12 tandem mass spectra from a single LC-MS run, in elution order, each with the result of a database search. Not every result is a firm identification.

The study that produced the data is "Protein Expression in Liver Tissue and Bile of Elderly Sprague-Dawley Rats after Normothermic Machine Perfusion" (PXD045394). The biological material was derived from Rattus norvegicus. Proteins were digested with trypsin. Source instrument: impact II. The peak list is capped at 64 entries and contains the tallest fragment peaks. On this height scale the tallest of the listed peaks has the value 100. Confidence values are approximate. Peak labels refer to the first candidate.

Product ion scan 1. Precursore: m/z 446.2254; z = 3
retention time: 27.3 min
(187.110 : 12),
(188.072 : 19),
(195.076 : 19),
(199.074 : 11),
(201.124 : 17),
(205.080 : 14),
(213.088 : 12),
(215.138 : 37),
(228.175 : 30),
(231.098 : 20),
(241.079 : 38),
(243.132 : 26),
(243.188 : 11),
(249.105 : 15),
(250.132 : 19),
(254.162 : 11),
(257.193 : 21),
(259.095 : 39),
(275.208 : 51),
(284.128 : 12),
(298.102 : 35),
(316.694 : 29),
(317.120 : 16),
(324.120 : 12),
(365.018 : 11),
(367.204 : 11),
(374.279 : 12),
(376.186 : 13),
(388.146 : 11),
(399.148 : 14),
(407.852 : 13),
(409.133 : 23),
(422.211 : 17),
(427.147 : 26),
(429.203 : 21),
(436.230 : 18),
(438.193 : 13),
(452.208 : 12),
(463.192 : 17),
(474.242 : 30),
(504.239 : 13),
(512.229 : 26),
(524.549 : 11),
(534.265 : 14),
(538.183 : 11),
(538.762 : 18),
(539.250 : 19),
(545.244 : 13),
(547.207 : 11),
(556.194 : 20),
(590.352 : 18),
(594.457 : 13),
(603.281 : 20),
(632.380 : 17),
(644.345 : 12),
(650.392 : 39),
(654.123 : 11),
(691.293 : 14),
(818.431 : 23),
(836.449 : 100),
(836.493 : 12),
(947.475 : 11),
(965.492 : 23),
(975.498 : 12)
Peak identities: {"y2": 275.208, "y3": 374.279, "y5": 650.392, "y7": 836.449, "y8": 965.492, "b2": 243.132, "y5-H2O": 632.380, "y5-H2O²⁺": 316.694, "y7-H2O": 818.431, "y8-H2O": 947.475, "y8-H2O²⁺": 474.242, "y9-H2O²⁺": 538.762, "y9-NH3²⁺": 539.250, "y10-H2O²⁺": 603.281, "a2": 215.138, "int EFV": 376.186}
Candidates, best first: {"LEEEGEEFVKK": 0.99}
Formula: C59H93N13O22 | Mass error: -1.1 ppm | Share of listed intensity explained: 37%

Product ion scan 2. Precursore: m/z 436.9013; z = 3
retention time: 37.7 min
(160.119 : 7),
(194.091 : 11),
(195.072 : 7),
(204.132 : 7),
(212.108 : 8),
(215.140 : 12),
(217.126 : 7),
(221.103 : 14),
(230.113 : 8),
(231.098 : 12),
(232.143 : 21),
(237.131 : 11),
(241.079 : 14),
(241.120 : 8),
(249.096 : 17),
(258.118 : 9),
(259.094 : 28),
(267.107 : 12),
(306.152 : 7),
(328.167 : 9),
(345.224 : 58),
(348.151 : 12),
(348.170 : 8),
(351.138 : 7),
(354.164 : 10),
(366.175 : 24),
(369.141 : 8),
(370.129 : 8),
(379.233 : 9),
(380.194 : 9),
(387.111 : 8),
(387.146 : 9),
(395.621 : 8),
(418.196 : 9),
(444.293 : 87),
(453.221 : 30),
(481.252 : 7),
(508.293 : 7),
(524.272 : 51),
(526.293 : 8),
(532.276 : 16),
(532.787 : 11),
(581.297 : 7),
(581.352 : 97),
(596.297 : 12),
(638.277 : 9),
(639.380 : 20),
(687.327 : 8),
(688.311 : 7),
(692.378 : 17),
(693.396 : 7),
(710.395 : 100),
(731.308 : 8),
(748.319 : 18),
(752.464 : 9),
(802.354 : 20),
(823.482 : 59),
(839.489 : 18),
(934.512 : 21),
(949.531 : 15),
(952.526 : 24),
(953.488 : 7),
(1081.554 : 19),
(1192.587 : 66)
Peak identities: {"y2": 232.143, "y3": 345.224, "y4": 444.293, "b2": 237.131, "b3": 366.175, "y10-NH3": 1192.587, "b3-H2O": 348.170}
Candidates, best first: {"VHEEIEQVIGR": 0.95}
Formula: C56H93N17O19 | Mass error: -1.0 ppm | Share of listed intensity explained: 23%

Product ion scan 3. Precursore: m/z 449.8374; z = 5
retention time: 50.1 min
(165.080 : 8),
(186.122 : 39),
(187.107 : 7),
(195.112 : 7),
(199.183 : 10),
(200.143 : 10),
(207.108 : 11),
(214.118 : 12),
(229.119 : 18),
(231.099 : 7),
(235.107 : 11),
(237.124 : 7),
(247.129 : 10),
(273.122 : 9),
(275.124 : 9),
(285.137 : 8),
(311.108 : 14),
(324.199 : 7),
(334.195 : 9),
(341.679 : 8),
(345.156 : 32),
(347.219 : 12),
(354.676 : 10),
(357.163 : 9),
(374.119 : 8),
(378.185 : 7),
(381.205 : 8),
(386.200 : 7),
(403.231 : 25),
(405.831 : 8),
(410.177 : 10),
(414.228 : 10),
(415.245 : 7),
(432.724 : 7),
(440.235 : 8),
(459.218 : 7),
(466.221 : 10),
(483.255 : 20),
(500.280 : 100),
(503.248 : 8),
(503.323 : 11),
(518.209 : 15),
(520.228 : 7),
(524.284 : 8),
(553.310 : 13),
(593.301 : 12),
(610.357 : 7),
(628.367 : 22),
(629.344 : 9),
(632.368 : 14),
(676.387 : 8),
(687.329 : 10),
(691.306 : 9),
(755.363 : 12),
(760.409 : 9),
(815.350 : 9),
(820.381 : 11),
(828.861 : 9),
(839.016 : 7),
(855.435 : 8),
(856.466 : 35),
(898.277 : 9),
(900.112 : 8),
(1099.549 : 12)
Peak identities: {"y3": 403.231, "y4": 500.280, "y5": 628.367, "y7": 856.466, "y9": 1099.549, "y11²⁺": 687.329, "b2": 214.118, "b3": 345.156, "y2-NH3": 273.122, "y3-NH3": 386.200, "y4-NH3": 483.255, "y5-H2O": 610.357, "b4-H2O": 440.235, "b5-H2O": 553.310, "a2": 186.122, "int HH-CO": 247.129, "int HH": 275.124, "int HHDQ": 518.209}
Candidates, best first: {"NVMLLSTIHHDQPMKPLDR": 0.90}
Formula: C97H161N29O28S2 | Mass error: -0.0 ppm | Share of listed intensity explained: 48%

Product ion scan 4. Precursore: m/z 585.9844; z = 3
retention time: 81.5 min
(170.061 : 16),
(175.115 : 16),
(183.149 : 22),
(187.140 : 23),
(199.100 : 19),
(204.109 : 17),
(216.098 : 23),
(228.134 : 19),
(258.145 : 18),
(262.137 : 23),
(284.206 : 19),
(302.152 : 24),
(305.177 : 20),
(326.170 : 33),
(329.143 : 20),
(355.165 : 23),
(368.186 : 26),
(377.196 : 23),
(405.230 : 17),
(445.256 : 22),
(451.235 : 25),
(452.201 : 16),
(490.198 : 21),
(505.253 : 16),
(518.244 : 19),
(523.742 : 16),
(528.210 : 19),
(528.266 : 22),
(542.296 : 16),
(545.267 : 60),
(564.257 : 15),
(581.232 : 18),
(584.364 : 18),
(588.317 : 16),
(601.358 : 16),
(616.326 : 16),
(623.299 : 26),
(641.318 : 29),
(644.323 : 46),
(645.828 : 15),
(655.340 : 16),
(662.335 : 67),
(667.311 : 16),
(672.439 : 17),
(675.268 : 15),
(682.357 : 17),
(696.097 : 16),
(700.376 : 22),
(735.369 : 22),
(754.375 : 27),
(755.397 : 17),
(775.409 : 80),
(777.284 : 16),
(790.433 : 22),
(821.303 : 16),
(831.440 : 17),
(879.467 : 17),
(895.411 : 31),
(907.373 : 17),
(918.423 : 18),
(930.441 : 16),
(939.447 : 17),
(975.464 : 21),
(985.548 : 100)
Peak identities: {"y3": 405.230, "y5": 662.335, "y6": 775.409, "y8": 985.548, "b2": 216.098, "b5": 542.296, "b7": 700.376, "y5-H2O": 644.323, "b7-H2O": 682.357, "b8-NH3": 754.375}
Candidates, best first: {"TNVNLASAPLLEQVMR": 0.90}
Formula: C75H130N22O24S | Mass error: -2.0 ppm | Share of listed intensity explained: 27% | From protein: Sterol 26-hydroxylase, mitochondrial (Cyp27a1, P17178)

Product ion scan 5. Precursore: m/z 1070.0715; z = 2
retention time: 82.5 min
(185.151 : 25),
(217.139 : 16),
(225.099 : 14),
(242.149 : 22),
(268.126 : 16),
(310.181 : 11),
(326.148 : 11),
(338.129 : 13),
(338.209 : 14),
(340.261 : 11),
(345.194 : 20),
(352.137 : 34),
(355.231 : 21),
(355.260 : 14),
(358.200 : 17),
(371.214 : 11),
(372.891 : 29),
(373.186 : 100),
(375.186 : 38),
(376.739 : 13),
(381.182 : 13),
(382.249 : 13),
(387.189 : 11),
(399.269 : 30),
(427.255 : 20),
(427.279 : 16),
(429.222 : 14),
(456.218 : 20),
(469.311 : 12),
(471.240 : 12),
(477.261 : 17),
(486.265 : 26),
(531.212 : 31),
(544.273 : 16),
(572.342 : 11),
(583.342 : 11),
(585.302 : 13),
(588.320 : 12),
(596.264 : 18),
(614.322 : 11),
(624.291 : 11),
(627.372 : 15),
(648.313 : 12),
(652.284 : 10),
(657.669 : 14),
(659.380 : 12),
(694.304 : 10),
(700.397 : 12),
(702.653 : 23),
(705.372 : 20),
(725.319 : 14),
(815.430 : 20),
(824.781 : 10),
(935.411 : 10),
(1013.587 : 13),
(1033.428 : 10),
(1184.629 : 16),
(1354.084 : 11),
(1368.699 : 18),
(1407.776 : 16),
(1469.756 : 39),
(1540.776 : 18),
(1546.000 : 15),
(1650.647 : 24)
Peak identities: {"y6": 700.397, "y7": 815.430, "y11": 1184.629, "y13": 1368.699, "y14": 1469.756, "y15": 1540.776, "b3": 373.186, "b4": 486.265, "y3-NH3": 358.200, "a2": 217.139, "a3": 345.194, "int LQL": 355.231}
Candidates, best first: {"MLQLIATPSNALADEPVSIR": 0.90}
Formula: C93H159N25O30S | Mass error: -5.7 ppm | Share of listed intensity explained: 28%

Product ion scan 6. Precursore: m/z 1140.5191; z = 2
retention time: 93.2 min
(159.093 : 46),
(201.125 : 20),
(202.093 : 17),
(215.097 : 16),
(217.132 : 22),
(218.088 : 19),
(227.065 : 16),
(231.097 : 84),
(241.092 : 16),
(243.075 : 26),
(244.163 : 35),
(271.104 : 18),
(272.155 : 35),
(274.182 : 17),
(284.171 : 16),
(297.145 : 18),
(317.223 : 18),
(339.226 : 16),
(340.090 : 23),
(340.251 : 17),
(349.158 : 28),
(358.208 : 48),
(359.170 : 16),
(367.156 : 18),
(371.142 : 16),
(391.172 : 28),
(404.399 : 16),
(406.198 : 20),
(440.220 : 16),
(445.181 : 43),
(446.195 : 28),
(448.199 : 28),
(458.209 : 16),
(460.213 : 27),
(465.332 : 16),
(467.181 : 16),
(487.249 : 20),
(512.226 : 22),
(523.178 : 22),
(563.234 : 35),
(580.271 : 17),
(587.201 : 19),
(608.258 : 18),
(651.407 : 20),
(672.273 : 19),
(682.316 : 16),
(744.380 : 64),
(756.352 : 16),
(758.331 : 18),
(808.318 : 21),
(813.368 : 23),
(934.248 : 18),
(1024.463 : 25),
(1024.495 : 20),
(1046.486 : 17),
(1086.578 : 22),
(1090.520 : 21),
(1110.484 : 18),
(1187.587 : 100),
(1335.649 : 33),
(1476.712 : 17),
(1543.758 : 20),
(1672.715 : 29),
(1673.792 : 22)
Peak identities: {"y9": 1187.587, "y13": 1543.758, "b2": 231.097, "b5": 608.258, "immonium W": 159.093}
Candidates, best first: {"TEVDYEAGDIPTEWEAWIR": 0.90}
Formula: C103H146N24O35 | Mass error: -6.4 ppm | Share of listed intensity explained: 17% | From protein: RGD1560158 (Predicted), isoform CRA_b (Ndufaf2, A6I5J8)

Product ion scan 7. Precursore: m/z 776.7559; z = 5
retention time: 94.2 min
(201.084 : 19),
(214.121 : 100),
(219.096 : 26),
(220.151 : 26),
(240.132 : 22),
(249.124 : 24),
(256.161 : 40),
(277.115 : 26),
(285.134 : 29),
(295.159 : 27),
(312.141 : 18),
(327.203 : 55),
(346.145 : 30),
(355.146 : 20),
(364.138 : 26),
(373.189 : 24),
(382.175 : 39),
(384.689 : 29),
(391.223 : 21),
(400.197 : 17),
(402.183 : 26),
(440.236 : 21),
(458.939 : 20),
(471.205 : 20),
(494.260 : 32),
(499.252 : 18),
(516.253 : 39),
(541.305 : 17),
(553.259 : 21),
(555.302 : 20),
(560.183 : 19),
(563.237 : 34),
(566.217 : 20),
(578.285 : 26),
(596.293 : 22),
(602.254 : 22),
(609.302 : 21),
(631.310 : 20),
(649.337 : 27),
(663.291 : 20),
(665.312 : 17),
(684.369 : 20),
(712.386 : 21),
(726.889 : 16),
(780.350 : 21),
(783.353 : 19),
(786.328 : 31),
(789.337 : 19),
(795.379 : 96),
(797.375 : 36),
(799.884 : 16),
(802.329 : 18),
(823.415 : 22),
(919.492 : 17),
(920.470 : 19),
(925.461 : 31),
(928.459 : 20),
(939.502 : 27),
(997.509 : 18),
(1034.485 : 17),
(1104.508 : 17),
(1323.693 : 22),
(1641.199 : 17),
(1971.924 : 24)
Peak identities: {"y6": 795.379, "y9": 1104.508, "y10²⁺": 609.302, "y13²⁺": 799.884, "b2": 201.084, "b6": 663.291}
Candidates, best first: {"AEVDTFMFEGHDTTASGISWVFYALATHPEHQER": 0.60}

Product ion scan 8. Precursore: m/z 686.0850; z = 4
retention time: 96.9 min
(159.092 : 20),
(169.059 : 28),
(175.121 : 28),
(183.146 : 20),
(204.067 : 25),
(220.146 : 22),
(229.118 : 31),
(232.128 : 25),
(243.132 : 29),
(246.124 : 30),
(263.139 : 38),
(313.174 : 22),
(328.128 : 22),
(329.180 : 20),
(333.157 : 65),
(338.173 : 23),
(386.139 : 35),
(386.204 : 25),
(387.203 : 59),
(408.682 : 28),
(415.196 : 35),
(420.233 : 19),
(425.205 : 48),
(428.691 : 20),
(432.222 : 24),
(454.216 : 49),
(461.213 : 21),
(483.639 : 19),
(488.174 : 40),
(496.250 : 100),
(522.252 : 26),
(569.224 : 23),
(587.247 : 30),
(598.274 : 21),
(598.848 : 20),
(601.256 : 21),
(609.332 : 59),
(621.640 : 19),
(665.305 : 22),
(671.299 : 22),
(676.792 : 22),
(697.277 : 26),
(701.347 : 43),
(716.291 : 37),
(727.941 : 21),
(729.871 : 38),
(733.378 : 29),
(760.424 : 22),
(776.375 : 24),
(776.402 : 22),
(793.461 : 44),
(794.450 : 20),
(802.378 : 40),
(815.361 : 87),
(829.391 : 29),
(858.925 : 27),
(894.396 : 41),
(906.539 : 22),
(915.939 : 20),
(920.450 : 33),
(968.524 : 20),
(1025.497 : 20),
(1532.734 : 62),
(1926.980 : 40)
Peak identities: {"y13²⁺": 701.347, "y14": 1532.734, "y15²⁺": 802.378, "y16²⁺": 858.925, "y18": 1926.980, "b2": 229.118, "b5": 601.256, "b6": 716.291, "b7": 815.361, "b9": 1025.497, "b4-H2O": 454.216, "b8-H2O": 894.396, "int GWED": 488.174, "immonium W": 159.092}
Candidates, best first: {"EVGWEDVPIIAMETFGAHSFHAAVK": 0.90}
Formula: C126H185N31O36S | Mass error: -7.7 ppm | Share of listed intensity explained: 28% | From protein: L-serine dehydratase/L-threonine deaminase (Sds, P09367)

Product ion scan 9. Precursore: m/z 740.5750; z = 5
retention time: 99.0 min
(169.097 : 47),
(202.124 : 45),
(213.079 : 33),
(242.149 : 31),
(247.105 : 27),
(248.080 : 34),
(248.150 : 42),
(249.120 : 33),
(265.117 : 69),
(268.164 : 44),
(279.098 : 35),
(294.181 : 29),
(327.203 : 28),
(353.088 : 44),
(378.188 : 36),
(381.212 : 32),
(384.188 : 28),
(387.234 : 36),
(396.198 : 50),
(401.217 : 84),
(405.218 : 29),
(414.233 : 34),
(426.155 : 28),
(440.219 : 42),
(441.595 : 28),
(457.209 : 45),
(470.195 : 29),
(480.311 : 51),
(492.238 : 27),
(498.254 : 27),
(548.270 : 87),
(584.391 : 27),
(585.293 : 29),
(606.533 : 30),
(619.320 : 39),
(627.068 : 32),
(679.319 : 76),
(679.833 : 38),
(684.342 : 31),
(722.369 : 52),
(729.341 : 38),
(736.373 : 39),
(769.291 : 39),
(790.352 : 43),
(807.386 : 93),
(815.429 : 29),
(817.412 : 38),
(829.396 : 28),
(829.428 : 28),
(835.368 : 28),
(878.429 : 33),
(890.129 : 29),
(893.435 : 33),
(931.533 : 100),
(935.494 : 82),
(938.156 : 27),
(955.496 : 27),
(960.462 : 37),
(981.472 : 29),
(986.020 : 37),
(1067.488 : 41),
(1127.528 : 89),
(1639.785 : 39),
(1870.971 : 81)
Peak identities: {"y3": 401.217, "y5": 679.319, "y6": 807.386, "y7": 878.429, "b12²⁺": 679.833, "b13²⁺": 736.373, "b15²⁺": 829.428, "b17²⁺": 935.494, "b18²⁺": 986.020, "y3-NH3": 384.188, "y6-NH3": 790.352, "a2": 265.117, "int PAV": 268.164}
Candidates, best first: {"EYNVDHPLVPHGLSVVLTSPAVFTFTAQMFPER": 0.90}
Formula: C171H256N42O48S | Mass error: -5.9 ppm | Share of listed intensity explained: 26% | From protein: Hydroxyacid-oxoacid transhydrogenase, mitochondrial (Adhfe1, Q4QQW3)

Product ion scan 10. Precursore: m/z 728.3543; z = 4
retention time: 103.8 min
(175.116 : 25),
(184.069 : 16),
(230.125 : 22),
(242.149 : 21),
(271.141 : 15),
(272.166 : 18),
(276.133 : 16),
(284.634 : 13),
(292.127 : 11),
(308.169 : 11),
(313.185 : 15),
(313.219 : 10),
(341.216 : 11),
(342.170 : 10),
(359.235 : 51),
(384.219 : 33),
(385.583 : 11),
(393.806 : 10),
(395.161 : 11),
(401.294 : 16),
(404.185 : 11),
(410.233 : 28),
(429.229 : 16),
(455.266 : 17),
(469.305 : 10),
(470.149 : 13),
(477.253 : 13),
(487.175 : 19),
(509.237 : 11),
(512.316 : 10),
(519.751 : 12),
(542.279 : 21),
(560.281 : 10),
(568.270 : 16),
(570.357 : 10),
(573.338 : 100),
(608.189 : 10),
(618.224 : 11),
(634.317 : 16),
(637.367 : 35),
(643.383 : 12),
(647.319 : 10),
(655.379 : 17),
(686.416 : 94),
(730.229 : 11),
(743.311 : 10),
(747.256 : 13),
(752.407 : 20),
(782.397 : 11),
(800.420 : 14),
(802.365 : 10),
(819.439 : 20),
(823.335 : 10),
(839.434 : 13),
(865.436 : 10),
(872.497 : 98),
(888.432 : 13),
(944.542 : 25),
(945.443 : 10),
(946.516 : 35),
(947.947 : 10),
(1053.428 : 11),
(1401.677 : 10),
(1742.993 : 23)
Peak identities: {"y1": 175.116, "y3": 359.235, "y5": 573.338, "y6": 686.416, "y7": 872.497, "b3": 313.185, "b4": 384.219, "b5": 455.266, "b7": 655.379, "b9": 946.516, "b7-H2O": 637.367, "b8-H2O": 800.420, "int AQA": 271.141, "int QF": 276.133, "int YQ": 292.127}
Candidates, best first: {"LAQAASLYQFQADANDMEAWLVDALR": 0.90}
Formula: C129H196N34O41S | Mass error: -4.7 ppm | Share of listed intensity explained: 46% | From protein: Spectrin beta chain, non-erythrocytic 2 (Sptbn2, Q9QWN8)

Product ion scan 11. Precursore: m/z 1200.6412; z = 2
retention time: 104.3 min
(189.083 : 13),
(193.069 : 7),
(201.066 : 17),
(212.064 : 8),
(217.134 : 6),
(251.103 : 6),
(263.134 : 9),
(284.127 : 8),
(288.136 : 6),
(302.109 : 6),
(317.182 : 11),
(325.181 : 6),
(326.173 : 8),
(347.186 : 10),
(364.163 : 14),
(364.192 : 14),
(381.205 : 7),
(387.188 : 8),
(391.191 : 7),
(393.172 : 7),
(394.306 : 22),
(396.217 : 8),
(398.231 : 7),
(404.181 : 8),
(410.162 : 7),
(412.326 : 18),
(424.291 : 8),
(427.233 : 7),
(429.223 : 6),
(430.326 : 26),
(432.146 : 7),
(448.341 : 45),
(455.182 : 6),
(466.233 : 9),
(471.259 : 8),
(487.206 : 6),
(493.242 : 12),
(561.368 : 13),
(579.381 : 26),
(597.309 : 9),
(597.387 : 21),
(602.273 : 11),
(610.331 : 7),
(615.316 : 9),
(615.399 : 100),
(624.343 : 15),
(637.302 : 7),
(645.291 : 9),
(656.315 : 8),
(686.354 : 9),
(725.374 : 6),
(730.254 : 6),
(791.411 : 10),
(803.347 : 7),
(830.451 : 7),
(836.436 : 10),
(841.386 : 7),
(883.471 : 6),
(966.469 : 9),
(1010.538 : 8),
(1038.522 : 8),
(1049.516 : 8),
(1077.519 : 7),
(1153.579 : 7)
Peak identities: {"y5": 615.316, "y6": 686.354, "b3": 364.192, "b5": 624.343, "y5-H2O": 597.309, "y11-NH3²⁺": 610.331, "y18-NH3²⁺": 1010.538, "b4-H2O": 493.242, "b9-H2O": 1049.516}
Candidates, best first: {"LYSFLLNESPLNPLLASFFSK": 0.60}

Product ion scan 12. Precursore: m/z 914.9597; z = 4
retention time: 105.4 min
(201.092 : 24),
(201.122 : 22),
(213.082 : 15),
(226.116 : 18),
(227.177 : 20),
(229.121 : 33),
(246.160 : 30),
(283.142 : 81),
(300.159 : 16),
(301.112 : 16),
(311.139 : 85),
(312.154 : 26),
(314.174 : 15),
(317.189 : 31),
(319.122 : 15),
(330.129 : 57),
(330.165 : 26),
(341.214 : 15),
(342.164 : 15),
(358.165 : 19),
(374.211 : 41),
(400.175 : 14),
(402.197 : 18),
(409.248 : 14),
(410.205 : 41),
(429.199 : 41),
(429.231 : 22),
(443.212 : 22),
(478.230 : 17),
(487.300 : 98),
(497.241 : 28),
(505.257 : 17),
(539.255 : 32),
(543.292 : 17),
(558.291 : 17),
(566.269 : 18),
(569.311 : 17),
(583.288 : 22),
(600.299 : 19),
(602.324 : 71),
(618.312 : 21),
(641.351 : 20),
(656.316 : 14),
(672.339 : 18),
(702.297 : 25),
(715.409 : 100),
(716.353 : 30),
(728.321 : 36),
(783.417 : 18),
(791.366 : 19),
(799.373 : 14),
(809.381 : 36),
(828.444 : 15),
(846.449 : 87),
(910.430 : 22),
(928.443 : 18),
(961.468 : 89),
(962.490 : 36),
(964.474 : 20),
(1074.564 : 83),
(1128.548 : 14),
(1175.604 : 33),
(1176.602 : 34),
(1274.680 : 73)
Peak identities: {"y2": 246.160, "y3": 317.189, "y4": 374.211, "y5": 487.300, "y6": 602.324, "y7": 715.409, "y8": 846.449, "y9": 961.468, "y10": 1074.564, "y11": 1175.604, "y12": 1274.680, "b2": 311.139, "b3": 410.205, "b4": 497.241, "b7": 728.321, "b9": 928.443, "y8-H2O": 828.444, "b5-H2O": 566.269, "b8-H2O": 809.381, "b9-H2O": 910.430, "a2": 283.142, "int VT": 201.122, "int LL": 227.177, "int NAD": 301.112, "int TLD-H2O": 312.154, "int SSGS": 319.122, "int AEE": 330.129, "int TLD": 330.165, "int SSVQ": 402.197, "int AEEV": 429.199, "int EVVT": 429.231, "int LAEE": 443.212, "y11 isotope": 1176.602}
Candidates, best first: {"YFVSSGSVTVNADSSVQLLAEEVVTLDMLDLGAAR": 0.90}
Formula: C159H258N40O56S | Mass error: -5.3 ppm | Share of listed intensity explained: 70%